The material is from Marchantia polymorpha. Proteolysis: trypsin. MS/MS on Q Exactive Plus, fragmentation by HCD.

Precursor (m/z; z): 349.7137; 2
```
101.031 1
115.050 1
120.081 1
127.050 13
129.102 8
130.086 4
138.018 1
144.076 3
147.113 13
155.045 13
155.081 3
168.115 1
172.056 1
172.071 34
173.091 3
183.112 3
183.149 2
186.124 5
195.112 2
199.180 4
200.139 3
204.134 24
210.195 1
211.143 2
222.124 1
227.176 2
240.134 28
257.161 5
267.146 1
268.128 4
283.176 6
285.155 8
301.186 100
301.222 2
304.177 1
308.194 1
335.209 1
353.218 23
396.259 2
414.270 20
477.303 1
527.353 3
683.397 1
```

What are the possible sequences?
GNIIPGK (near certain)

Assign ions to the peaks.
y1-H2O (129.10), y1-NH3 (130.09), a2 (144.08), y1 (147.11), b2-NH3 (155.05), internal PG (155.08), b2 (172.07), internal IP-CO (183.15), y2-H2O (186.12), internal II-CO (199.18), y2 (204.13), internal IP (211.14), internal II (227.18), a3 (257.16), b3-H2O (267.15), b3-NH3 (268.13), y3-H2O (283.18), b3 (285.16), y3 (301.19), y4-H2O (396.26), y4 (414.27), y5 (527.35)

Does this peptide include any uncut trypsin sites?
None were missed.